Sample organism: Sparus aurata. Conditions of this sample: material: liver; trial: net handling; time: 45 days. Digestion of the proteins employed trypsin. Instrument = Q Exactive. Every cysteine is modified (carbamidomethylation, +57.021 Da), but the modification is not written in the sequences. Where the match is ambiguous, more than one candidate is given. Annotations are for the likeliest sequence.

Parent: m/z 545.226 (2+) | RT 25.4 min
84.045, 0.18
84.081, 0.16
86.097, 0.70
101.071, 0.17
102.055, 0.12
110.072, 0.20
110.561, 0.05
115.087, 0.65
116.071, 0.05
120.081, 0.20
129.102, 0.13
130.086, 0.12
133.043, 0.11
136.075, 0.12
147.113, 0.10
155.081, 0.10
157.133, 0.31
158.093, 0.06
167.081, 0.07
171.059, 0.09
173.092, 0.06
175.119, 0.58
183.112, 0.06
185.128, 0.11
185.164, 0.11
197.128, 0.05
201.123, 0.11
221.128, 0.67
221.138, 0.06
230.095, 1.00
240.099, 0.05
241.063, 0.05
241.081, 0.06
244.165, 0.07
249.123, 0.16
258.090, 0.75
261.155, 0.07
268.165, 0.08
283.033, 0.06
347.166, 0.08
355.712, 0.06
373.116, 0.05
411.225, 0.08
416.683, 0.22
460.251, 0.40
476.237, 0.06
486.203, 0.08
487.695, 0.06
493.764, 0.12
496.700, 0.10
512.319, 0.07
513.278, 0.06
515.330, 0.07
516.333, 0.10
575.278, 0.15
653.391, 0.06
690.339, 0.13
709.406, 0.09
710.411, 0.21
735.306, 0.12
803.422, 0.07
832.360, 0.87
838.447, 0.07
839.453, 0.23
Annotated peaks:
  175.119 y1 +R
  347.166 y3 +GD
  460.251 y4 +I
  575.278 y5 +D
  735.306 y6 +C
  832.360 y7 +P
  416.683 y7^2
  496.700 y8^2 +C
  258.090 b2 +PC
  158.093 y1-NH3
  487.695 y8-H2O^2
  230.095 a2
  373.116 int(PCD)
  486.203 int(PCDI)
  86.097 L/I immonium
  133.043 C(cam) immonium
Rank 1: PCPCDIGDR
Est. probability: 0.99
Modifications: only the fixed ones; Chemical formula: C42H68N14O16S2; Calculated monoisotopic mass: 1088.4379 Da; Bond coverage: 7 of 8; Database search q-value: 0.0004; Protein: Carboxymethylenebutenolidase homolog (CMBL, A0A671XEN8); Position in protein: 7-15; Organism: Sparus aurata; Precursor neutral mass: 1088.437 Da